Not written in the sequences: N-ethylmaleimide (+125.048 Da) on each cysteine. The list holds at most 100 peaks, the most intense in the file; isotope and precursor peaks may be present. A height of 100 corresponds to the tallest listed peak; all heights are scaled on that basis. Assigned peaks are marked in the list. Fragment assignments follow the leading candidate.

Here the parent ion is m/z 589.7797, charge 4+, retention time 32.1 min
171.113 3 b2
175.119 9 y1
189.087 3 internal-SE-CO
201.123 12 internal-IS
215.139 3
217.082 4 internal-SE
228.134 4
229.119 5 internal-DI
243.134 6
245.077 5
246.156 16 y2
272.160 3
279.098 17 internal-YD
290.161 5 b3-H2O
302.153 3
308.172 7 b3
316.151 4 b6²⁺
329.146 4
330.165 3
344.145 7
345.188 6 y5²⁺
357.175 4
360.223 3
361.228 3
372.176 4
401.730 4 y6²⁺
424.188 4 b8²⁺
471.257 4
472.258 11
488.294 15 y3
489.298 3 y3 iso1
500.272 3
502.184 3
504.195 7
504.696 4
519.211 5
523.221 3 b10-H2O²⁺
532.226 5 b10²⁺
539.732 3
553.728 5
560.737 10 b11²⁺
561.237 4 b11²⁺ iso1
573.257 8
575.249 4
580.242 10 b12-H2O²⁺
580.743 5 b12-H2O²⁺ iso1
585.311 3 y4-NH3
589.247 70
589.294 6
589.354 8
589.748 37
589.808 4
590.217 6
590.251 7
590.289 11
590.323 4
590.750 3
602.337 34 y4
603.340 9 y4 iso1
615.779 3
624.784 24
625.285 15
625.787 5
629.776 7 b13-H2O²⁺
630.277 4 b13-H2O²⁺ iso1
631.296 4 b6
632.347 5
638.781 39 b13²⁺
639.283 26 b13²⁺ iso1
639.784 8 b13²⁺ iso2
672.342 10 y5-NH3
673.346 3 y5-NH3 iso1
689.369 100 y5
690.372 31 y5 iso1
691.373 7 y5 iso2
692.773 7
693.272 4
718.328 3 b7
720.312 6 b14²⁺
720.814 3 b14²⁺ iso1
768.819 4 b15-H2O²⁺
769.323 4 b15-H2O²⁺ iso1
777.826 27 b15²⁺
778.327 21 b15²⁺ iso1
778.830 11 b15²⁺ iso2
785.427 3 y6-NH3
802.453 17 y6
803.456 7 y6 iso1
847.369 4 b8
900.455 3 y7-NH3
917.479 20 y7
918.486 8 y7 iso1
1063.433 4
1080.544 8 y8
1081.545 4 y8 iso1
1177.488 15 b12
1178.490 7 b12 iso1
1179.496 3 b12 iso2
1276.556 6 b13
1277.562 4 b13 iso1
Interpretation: GIHGEHSESEGGVYDISNK[GG]AR
Conf.: very high, 99%
PTMs: a diglycine remnant of ubiquitin on K19
Chemical formula: C97H150N32O37
Monoisotopic mass: 2355.0840 Da
Precursor error: +2.4 ppm
Matched intensity: 65%
Backbone bonds with an ion: 16 of 20
From protein: Probable arginine kinase F46H5.3 (F46H5.3, Q10454)
Residues whose order the peaks leave open: G1-I2, G4-H6, S9-E10

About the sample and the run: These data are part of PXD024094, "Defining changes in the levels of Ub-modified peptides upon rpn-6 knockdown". This sample is of Caenorhabditis elegans origin. The sample: material: whole worms; genotype: wild type; time: day 5 of adulthood; extract: diGly (K-ε-GG) peptide enrichment; treatment: vector RNAi (control). Cleaved with trypsin. Data were collected with HCD fragmentation on Q Exactive HF.